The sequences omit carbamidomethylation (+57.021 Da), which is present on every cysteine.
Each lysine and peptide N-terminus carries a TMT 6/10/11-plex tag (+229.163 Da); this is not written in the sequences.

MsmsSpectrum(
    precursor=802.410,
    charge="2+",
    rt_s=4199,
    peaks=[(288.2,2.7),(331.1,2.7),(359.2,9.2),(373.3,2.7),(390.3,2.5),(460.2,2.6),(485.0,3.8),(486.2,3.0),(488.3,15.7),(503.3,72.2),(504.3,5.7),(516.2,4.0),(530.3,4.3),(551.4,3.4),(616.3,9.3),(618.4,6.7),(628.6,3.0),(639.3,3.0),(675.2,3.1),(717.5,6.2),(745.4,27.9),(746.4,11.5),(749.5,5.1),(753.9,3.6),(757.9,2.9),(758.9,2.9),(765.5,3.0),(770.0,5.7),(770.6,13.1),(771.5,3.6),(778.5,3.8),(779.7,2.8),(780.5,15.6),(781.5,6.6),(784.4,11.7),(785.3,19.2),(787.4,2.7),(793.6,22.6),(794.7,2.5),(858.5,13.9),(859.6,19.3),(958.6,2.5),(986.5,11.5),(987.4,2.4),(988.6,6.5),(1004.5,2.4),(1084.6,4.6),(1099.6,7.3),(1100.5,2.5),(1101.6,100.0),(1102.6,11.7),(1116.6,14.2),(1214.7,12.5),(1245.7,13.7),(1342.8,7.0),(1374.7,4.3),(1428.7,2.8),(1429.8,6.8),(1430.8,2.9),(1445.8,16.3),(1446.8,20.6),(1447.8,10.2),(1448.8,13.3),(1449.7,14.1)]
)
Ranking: {"EEQELQDIQSR": 0.99}
Elemental formula: C63[13C]4H111N18[15N]O26; Calculated mass: 1602.8052 Da; Backbone bonds with an ion: 10 of 10; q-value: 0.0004; Protein: Neuronal membrane glycoprotein M6-b (Gpm6b, P35803); Species: Mus musculus; Order not shown by the fragments: none
Peaks accounted for: 359.2 b1; 373.3 y3-NH3; 390.3 y3; 460.2 a2; 488.3 b2; 503.3 y4; 504.3 y4 isotope; 616.3 b3; 618.4 y5; 717.5 a4; 745.4 b4; 746.4 y6; 793.6 prec-H2O 2+; 858.5 b5; 859.6 y7; 958.6 a6; 986.5 b6; 987.4 b6 isotope; 988.6 y8; 1084.6 b7-NH3; 1099.6 y9-NH3; 1100.5 y9-NH3 isotope; 1101.6 b7; 1102.6 b7 isotope; 1116.6 y9; 1214.7 b8; 1245.7 y10; 1342.8 b9; 1429.8 b10; 1430.8 b10 isotope

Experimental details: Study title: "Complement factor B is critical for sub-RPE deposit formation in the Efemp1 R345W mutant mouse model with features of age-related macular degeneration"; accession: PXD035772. Species of origin: Mus musculus. Digestion enzyme: trypsin. Tandem mass spectra were obtained on Orbitrap Fusion Lumos by means of CID fragmentation. Fragments were measured at unit resolution, so match them within 0.5 m/z.